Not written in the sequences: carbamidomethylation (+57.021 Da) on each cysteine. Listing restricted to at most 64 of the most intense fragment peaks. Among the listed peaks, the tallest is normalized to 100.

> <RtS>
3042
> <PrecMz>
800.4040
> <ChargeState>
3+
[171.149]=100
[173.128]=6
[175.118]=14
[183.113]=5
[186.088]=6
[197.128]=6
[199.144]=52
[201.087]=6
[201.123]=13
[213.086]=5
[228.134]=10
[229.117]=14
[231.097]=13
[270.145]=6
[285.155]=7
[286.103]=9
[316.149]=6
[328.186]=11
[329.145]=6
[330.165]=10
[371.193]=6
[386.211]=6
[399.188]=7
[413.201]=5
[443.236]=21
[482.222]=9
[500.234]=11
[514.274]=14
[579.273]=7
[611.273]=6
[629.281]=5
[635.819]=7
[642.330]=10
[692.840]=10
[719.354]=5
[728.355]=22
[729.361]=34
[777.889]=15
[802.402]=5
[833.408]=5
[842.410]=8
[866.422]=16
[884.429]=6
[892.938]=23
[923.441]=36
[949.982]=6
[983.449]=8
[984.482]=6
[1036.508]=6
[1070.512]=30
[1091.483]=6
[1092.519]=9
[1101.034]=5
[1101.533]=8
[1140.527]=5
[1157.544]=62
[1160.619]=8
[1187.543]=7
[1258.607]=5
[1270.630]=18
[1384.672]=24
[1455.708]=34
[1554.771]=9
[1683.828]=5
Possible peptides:
#1 VVESSLTEVANLSFGHSQAGPNR: firm
Formula: C102H163N31O36 | Theoretical neutral mass: 2398.1877 Da | Intensity explained: 86% | Bond coverage: 18 of 22 | From protein: Uncharacterized protein (PTTT1_LOCUS31355, A0A8J9X3Y5) | Location: 69-91 | Species: Phaeodactylum tricornutum | Precursor neutral mass: 2398.190 Da
Ions assigned:
* 175.118 = y1
* 386.211 = y3
* 443.236 = y4
* 514.274 = y5
* 642.330 = y6
* 729.361 = y7
* 866.422 = y8
* 923.441 = y9
* 1070.512 = y10
* 1157.544 = y11
* 579.273 = y11^2+
* 1270.630 = y12
* 635.819 = y12^2+
* 1384.672 = y13
* 692.840 = y13^2+
* 1455.708 = y14
* 728.355 = y14^2+
* 1554.771 = y15
* 777.889 = y15^2+
* 1683.828 = y16
* 842.410 = y16^2+
* 892.938 = y17^2+
* 1036.508 = y20^2+
* 1101.034 = y21^2+
* 199.144 = b2
* 328.186 = b3
* 1140.527 = y11-NH3
* 719.354 = y14-H2O^2+
* 833.408 = y16-H2O^2+
* 884.429 = y17-NH3^2+
* 984.482 = y19-NH3^2+
* 1092.519 = y21-NH3^2+
* 171.149 = a2
* 173.128 = internal-SL-CO
* 183.113 = internal-SL-H2O
* 186.088 = internal-AN
* 201.123 = internal-SL
* 213.086 = internal-TE-H2O
* 228.134 = internal-NL
* 229.117 = internal-VE
* 231.097 = internal-TE
* 285.155 = internal-VAN
* 316.149 = internal-VES
* 330.165 = internal-TEV
* 1101.533 = y21^2+ iso1

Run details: The biological material was derived from Phaeodactylum tricornutum. The sample: material: cells. Digested with trypsin. The peptides were measured on Q Exactive Plus.